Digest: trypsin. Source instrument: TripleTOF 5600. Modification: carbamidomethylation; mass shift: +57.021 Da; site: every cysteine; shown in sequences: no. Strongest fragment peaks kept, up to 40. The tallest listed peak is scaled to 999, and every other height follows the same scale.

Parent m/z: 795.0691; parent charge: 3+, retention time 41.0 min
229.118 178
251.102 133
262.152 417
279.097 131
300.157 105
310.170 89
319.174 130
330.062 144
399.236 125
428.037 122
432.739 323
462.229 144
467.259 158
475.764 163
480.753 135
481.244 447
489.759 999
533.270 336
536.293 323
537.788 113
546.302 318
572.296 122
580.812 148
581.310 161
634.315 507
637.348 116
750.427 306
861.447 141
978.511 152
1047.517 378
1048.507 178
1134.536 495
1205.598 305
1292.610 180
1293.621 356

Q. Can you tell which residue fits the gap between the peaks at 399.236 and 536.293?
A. The gap is 137.057, which matches histidine (H), residue mass 137.059.

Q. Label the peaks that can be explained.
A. y2 262.152; y4 462.229; y5 533.270; y6 634.315; y8 861.447; y10 1047.517; y11 1134.536; y12 1205.598; y13 1292.610; b3 399.236; b4 536.293; b5 637.348; b5++ 319.174; b6 750.427; b7++ 432.739; b8 978.511; b8++ 489.759; b9++ 546.302; y20-H2O++ 1048.507; b5-H2O++ 310.170; b8-H2O++ 480.753; b8-NH3++ 481.244; b9-NH3++ 537.788; b10-H2O++ 580.812; b10-NH3++ 581.310

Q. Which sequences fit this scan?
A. RLEHTINNLSASGENLTAAESR
How sure: 99%

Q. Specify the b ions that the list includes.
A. b3, b4, b5, b6, b7, b8 and b9.

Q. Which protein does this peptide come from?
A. Flagellin (hag, P02968), residues 241 to 262.